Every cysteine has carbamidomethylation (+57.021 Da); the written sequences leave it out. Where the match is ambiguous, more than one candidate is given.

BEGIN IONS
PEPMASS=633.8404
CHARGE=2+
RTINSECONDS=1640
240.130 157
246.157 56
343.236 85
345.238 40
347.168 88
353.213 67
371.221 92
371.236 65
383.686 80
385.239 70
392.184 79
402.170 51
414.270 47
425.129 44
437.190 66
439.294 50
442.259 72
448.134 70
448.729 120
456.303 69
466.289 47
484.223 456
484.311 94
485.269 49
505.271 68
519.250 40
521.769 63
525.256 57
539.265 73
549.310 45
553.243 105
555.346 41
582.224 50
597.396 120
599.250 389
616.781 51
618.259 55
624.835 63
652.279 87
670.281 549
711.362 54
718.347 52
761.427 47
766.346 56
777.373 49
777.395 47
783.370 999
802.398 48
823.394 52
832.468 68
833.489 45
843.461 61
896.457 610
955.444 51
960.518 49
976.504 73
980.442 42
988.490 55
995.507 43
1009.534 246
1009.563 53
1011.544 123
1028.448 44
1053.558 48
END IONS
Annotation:
| m/z | ion |
|---|---|
| 347.168 | y3 |
| 484.223 | y4 |
| 599.250 | y5 |
| 670.281 | y6 |
| 783.370 | y7 |
| 392.184 | y7^2+ |
| 896.457 | y8 |
| 448.729 | y8^2+ |
| 1009.534 | y9 |
| 505.271 | y9^2+ |
| 371.236 | b4 |
| 484.311 | b5 |
| 597.396 | b6 |
| 582.224 | y5-NH3 |
| 652.279 | y6-H2O |
| 766.346 | y7-NH3 |
| 240.130 | b3-H2O |
| 353.213 | b4-H2O |
| 960.518 | b10-NH3 |
| 624.835 | prec-H2O^2+ |
Match: GTVIIIAN[Deamidated]HGDR
Match probability: 99%
Other possibilities: none close
Modified residues: deamidation on N8
Monoisotopic mass: 1265.6728 Da
Source protein: UTP--glucose-1-phosphate uridylyltransferase (UGP2, Q16851)
Position in protein: 474-485
Organism: Homo sapiens

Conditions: Organism of origin: Homo sapiens. Conditions of this sample: material: esophagogastric junction tissue. Digestion of the proteins employed trypsin. For these measurements the instrument was autoflex.